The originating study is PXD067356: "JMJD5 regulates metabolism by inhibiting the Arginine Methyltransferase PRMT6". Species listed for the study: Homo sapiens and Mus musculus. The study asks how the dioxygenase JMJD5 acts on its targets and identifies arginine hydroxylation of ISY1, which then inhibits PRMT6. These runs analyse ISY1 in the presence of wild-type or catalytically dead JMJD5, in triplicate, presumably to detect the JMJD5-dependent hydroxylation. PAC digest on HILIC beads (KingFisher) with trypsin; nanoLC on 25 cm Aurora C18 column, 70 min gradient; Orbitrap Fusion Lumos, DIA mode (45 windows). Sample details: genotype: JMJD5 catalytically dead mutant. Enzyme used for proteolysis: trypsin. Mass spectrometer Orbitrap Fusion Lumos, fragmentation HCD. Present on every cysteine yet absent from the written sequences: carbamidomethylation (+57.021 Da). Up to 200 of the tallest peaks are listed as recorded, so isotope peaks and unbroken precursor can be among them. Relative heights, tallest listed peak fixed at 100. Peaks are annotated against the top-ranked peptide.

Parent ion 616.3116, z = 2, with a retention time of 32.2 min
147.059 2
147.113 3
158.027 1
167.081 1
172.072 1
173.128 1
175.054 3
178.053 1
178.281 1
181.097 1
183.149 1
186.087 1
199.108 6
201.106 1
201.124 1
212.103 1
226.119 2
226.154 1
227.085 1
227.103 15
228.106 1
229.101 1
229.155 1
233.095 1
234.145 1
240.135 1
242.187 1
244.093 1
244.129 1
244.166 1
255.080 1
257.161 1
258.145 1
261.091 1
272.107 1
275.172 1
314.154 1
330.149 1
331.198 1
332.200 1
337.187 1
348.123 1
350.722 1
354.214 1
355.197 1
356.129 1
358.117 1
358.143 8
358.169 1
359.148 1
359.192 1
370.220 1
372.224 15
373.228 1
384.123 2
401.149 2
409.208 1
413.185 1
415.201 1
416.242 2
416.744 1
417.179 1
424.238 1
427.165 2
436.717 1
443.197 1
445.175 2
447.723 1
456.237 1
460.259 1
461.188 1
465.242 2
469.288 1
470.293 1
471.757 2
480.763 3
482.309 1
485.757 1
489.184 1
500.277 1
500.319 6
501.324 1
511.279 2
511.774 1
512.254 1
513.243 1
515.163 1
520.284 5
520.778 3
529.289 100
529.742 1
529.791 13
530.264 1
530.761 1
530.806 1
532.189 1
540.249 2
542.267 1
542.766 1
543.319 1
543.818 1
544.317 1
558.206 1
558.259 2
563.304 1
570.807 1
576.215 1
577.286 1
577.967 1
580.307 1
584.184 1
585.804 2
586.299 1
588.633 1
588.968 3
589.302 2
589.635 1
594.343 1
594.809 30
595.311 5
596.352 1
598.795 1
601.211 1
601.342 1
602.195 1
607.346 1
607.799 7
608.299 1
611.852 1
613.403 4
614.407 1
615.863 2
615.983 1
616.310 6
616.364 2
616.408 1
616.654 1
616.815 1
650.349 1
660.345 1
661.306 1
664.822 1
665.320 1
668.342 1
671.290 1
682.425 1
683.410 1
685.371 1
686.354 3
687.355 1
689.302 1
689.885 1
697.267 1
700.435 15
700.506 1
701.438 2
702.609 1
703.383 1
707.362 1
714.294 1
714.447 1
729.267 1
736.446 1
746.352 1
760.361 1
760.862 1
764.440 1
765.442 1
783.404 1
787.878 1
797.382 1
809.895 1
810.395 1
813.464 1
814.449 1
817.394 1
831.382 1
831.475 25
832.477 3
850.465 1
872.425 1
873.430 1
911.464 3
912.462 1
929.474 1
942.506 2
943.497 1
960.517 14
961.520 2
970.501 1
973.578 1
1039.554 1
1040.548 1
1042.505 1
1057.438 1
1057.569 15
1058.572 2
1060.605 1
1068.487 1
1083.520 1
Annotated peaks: 529.29 = y9++, 831.48 = y7, 1057.57 = y9, 227.10 = PE internal, 372.22 = y3, 700.44 = y6, 960.52 = y8, 529.79 = y9++ isotope, 358.14 = PEM internal, 607.80 = parent-NH3++, 616.31 = parent++, 500.32 = y4, 199.11 = PE-CO internal, 520.28 = y9-H2O++, 613.40 = y5, 686.35 = PEMSIK internal, 147.11 = y1, 480.76 = y8++, 832.48 = y7 isotope, 520.78 = y9-NH3++, 175.05 = b1, 445.18 = PEMS internal, 416.24 = y7++, 961.52 = y8 isotope, 558.26 = PEMSI internal, 1058.57 = y9 isotope, 701.44 = y6 isotope, 471.76 = y8-H2O++, 942.51 = y8-H2O, 147.06 = a1, 401.15 = b3, 226.12 = PQ internal, 813.46 = y7-H2O, 608.30 = parent-NH3++ isotope, 354.21 = y3-H2O, 682.43 = y6-H2O, 482.31 = y4-H2O, 373.23 = y3 isotope, 814.45 = y7-NH3, 943.50 = y8-NH3, 275.17 = y2, 1039.55 = y9-H2O, 687.36 = PEMSIK internal isotope, 258.15 = y2-NH3, 228.11 = PE internal isotope, 614.41 = y5 isotope, 242.19 = IK internal, 532.19 = b4, 460.26 = MSIK internal, 233.10 = EM-CO internal, 683.41 = y6-NH3, 272.11 = b2, 601.21 = b5-H2O, 501.32 = y4 isotope, 348.12 = EMS internal, 201.12 = SI internal, 226.15 = KP internal, 261.09 = EM internal, 359.15 = PEM internal isotope, 355.20 = y3-NH3, 257.16 = y2-H2O, 173.13 = SI-CO internal, 350.72 = y6++, 1068.49 = b9-NH3, 714.29 = b6-H2O, 1040.55 = y9-H2O isotope, 416.74 = y7++ isotope
Proposed peptides:
1. [+43.0058]-MPEMSIKPQK (90%)
PTMs: carbamylation on the N-terminus; Formula: C52H90N14O16S2; Error: -1.2 ppm; Cleavages seen: 9 of 9; Protein match: Neuroblast differentiation-associated protein AHNAK (AHNAK, Q09666); Location: 1441-1450; Organism: Homo sapiens; Neutral mass: 1230.609 Da; Order taken from the database: none